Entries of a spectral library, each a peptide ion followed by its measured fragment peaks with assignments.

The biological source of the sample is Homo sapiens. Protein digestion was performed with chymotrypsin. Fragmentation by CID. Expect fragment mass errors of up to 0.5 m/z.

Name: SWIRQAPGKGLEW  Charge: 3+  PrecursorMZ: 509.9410
166.0 14
229.2 16
274.2 17 b2
306.2 27
330.3 20
348.5 54
350.9 11
352.1 17
444.4 14
447.8 14
492.2 100
493.4 13
501.2 63
502.3 19
503.8 23
540.7 16
541.3 18 b10^2
556.3 14
570.2 21
571.2 16
584.4 13
592.3 17
595.3 29
608.1 12
624.2 47
628.1 49 y11^2
647.2 19
647.8 23
650.2 14
662.5 42 b12^2
670.7 46
671.4 35
673.6 12
675.7 19
689.4 13 y6
690.3 26
695.5 16
698.6 15
706.4 11
791.4 18
Confidence: high

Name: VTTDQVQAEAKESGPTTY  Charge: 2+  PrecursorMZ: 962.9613
412.3 22
413.4 21
429.2 24
430.2 64
431.3 58
529.3 21
538.2 22 y5
635.2 22
636.4 23
637.5 26
707.3 85
708.1 22
754.5 28 b7-18 or y7
775.4 27
782.5 20
825.4 34 b8-18
843.4 46 b8
854.8 27
864.1 58
872.6 28 b17^2
882.4 46 y8
883.5 24 y8 iso1
936.0 23
941.6 40
945.5 100
946.6 32
948.8 23
953.5 66 y9
954.6 52
1043.6 41 b10
1082.4 47 y10
1083.6 30 y10 iso1
1153.6 61 y11
1154.6 43 y11 iso1
1281.6 29 y12
1291.6 21
1300.7 23 b12
1301.7 30
1387.7 31 b13
1388.6 43
Confidence: high

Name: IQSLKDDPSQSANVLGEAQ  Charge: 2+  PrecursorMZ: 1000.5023
404.3 4 y4
517.3 5 y5
742.2 6
766.5 5
800.5 16 b7
874.6 9
875.5 3
878.0 3
880.1 6 y17^2
883.7 5
885.6 4
888.3 5 y9
892.2 11 b17^2
901.5 12
902.3 7
907.6 7
927.5 12 b18^2
928.4 4
946.7 4
973.6 6
982.5 5
983.4 9
984.4 5
1109.6 4
1112.6 12 b10
1200.6 13 y12
1201.8 5 y12 iso1
1209.9 6
1270.7 4 b12
1325.2 4
1351.6 5
1360.0 19
1360.8 100
1361.7 12
1362.7 3
1384.8 5 b13
1386.0 8
1483.7 7 b14
1484.7 3 b14 iso1
1596.9 8 b15
Confidence: high